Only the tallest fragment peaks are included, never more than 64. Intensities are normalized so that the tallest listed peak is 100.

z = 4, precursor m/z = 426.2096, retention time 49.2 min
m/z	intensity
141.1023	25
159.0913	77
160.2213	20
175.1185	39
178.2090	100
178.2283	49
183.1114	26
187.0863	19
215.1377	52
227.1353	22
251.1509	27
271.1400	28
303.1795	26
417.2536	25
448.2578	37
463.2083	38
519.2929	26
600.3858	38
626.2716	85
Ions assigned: 159.09 (imm W), 175.12 (y1), 303.18 (y2), 448.26 (b4), 463.21 (y3), 519.29 (b5), 626.27 (y4)
Candidate sequences:
1. KYGVAWEK(gg)YC(cam)QR (98%)
Modified residues: a diglycine remnant of ubiquitin on K8 and carbamidomethylation on C10 | Share of listed intensity explained: 43% | Backbone bonds with an ion: 6 of 11 | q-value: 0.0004 | Source protein: Delta(14)-sterol reductase LBR (LBR, Q14739) | Position in protein: 594-605 | Neutral mass: 1700.809 Da | Order not fixed by the main ion series: K1-V4, W6-K8

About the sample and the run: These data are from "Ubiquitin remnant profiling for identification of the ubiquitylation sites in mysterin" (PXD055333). Origin (species): Homo sapiens. Recorded for this sample: strain: HEK293T; material: cells; extract: K-ε-GG ubiquitin remnant peptide enrichment. Enzyme used for proteolysis: trypsin. Fragmentation was carried out by HCD, with Orbitrap Fusion Lumos as the instrument.